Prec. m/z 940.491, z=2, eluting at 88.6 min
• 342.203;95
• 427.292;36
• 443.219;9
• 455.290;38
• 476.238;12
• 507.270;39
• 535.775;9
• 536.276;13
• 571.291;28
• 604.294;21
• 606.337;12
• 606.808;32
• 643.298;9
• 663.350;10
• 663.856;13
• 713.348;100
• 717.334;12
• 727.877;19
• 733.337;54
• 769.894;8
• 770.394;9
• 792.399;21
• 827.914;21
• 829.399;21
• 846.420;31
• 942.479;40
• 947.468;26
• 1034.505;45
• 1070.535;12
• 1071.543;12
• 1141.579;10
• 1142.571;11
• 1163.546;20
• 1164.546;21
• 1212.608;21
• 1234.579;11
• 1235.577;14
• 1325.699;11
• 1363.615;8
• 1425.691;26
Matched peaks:
- y12²⁺, 713.35
- b3, 342.20
- y4, 507.27
- b4, 455.29
- a4, 427.29
- y12, 1425.69
- y5, 606.34
- y13²⁺+i, 770.39
- y13²⁺, 769.89
Best hit: IIDIPGFNEFQVGQFR
ID confidence: 0.90
Elemental formula: C88H130N22O24; Calculated mass: 1878.9628 Da; Explained intensity: 38%; Backbone bonds with an ion: 4 of 15; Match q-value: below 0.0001; Protein match: AIG1-like protein (B3G4J1); Measured neutral mass: 1878.967 Da
Further peaks fit a co-eluting peptide: AELEKEELQAALEEAESTLEQEEAK, 3+, precursor 939.79. Ions: y4 476.24, y5 604.29, y6 733.34, b7 829.40, y7 846.42, b8 942.48, y8 947.47, y9 1034.51, b9 1070.54, b10 1141.58, y10 1163.55, b11 1212.61, y11 1234.58, b12 1325.70

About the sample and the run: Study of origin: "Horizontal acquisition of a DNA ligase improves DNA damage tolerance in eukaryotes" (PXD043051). Derived from Adineta vaga. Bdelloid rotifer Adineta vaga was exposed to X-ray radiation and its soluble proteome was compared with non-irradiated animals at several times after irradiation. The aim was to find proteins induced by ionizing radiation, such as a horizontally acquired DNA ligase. Recorded for this sample: material: whole animal soluble protein extract. Proteolytic enzyme: trypsin. The mass spectrometer was timsTOF Pro.